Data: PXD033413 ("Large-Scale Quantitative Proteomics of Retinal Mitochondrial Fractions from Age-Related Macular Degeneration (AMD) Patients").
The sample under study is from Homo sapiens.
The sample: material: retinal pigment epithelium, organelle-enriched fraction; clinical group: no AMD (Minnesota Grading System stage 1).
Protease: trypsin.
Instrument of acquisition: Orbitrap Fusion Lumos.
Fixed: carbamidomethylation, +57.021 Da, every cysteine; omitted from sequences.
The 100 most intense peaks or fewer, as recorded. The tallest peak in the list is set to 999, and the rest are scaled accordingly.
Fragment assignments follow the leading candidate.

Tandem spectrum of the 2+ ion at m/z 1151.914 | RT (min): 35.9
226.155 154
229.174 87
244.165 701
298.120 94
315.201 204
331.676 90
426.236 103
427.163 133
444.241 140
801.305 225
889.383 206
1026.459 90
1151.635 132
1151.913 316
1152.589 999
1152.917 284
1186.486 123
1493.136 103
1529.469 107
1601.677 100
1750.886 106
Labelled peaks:
226.155: y2-H2O
244.165: y2
298.120: b2
315.201: y3
426.236: y4-H2O
427.163: b3
444.241: y4
801.305: y14++
889.383: y8
1026.459: y9
1151.913: precursor++
1186.486: y10
1529.469: b12
Putative IDs: {"(pyro)-QWECDGENDCHDQSDEAPK": 0.99}
Modified residues: cyclisation to pyroglutamate on the N-terminus
Formula: C91H127N27O40S2
Theoretical neutral mass: 2301.8175 Da
Taxon: Homo sapiens
Precursor neutral mass: 2301.813 Da